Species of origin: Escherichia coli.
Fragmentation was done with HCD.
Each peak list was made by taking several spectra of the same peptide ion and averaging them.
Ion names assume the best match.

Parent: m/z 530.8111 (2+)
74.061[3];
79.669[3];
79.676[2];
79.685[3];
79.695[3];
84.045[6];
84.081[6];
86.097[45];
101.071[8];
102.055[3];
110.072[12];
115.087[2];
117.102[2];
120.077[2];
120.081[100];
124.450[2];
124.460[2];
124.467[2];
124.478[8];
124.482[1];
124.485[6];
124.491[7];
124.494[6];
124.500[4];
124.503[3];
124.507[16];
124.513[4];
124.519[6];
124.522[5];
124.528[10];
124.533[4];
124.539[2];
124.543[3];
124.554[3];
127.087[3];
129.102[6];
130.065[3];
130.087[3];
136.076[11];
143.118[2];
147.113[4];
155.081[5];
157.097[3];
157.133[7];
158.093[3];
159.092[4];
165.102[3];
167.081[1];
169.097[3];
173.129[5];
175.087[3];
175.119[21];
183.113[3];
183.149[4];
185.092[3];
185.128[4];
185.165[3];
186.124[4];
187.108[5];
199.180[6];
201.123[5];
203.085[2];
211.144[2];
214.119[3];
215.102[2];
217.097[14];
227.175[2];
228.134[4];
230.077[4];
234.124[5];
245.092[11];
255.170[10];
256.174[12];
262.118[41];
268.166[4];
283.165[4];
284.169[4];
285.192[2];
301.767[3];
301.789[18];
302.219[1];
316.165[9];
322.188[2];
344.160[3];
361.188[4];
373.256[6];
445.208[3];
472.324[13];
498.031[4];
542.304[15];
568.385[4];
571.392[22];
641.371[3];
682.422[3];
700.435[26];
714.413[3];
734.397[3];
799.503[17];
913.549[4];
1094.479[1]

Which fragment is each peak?
immonium F: 120.081
immonium L/I: 86.097
b2: 262.118
y6: 700.435
y5: 571.392
y1: 175.119
y7: 799.503
y4: 472.324
b2-NH3: 245.092
y3: 373.256
immonium E-H2O: 84.045
a2: 234.124
b3: 361.188
int(NV-CO): 186.124
y8: 913.549
y1-NH3: 158.093
immonium E: 102.055
y6-H2O: 682.422
int(NV): 214.119
b3-NH3: 344.160
y2-NH3: 285.192
y2: 302.219

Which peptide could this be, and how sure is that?
FNVEVVAI(+14.02)R
Assignment confidence: secure
Next best: none in contention